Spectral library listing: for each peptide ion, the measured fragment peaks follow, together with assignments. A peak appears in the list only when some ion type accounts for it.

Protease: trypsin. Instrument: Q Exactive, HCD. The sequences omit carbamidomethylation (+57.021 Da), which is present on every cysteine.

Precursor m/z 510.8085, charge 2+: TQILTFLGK
(74.061 22) (a1);
(84.045 7) (imm. Q-17);
(84.081 5) (imm. K-17);
(86.097 100) (imm. L/I);
(101.071 2) (imm. Q);
(120.081 12) (imm. F);
(129.102 5) (y1-18);
(130.086 2) (y1-17);
(147.113 5) (y1);
(186.123 3) (y2-18);
(204.134 8) (y2);
(212.103 4) (b2-18);
(230.113 30) (b2);
(310.213 4) (int(ILT-18));
(317.218 7) (y3);
(328.223 1) (int(ILT));
(343.196 2) (b3);
(344.197 5) (int(LTF-18));
(362.209 3) (int(LTF));
(451.278 2) (y8-18^2+);
(464.287 4) (y4);
(565.334 7) (y5);
(678.418 9) (y6);
(791.501 9) (y7)
Conf.: high, 99%

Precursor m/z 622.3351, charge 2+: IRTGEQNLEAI
(86.097 100) (imm. L/I);
(87.056 13) (imm. N);
(101.071 11) (imm. Q);
(102.055 15) (imm. E);
(132.102 36) (y1);
(185.128 6) (y2-18);
(203.139 37) (y2);
(253.164 8) (b2-17);
(270.191 10) (b2);
(391.694 7) (b7-17^2+);
(400.206 12) (b7^2+);
(456.752 11) (b8^2+);
(557.303 9) (b5);
(685.364 10) (b6);
(799.406 41) (b7);
(884.489 11) (a8);
(912.486 10) (b8);
(1013.533 7) (a9);
(1041.534 30) (b9)
Conf.: high, 99%